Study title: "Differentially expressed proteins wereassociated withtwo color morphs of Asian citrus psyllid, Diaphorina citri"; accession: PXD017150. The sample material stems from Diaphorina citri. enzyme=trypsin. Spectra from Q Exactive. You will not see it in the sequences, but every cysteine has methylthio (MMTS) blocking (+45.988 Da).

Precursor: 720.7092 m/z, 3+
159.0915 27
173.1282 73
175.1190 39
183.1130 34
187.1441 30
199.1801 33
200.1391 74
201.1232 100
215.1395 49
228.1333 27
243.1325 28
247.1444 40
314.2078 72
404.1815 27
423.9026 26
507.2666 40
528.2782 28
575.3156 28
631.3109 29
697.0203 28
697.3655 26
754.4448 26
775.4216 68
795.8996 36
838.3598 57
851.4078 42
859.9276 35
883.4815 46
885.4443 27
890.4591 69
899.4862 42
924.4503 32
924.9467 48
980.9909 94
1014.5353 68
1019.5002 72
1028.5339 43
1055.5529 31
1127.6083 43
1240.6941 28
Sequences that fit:
1) AKLEQTLDELEDSLE(+14.02)REK, 40%
2) AKLEQTLDELEDSLERE(+14.02)K, 35%
3) AKLEQTLDELEDSLER(+14.02)EK, 15%
Same sequence; the site is what is uncertain.
Source protein: Myosin heavy chain, muscle-like (LOC103512418, A0A3Q0IZQ4) | Location: 328-345 | Species: Diaphorina citri | Measured neutral mass: 2159.106 Da
Fragment assignments, assuming the first: b2-NH3 (183.1130), b2 (200.1391), y4 (575.3156), y10^2 (631.3109), y13^2 (795.8996), y14-NH3^2 (851.4078), y14^2 (859.9276), y7 (890.4591), b8 (899.4862), y15^2 (924.4503), y15^2 M+1 (924.9467), y16^2 (980.9909), y8 (1019.5002), b9 (1028.5339)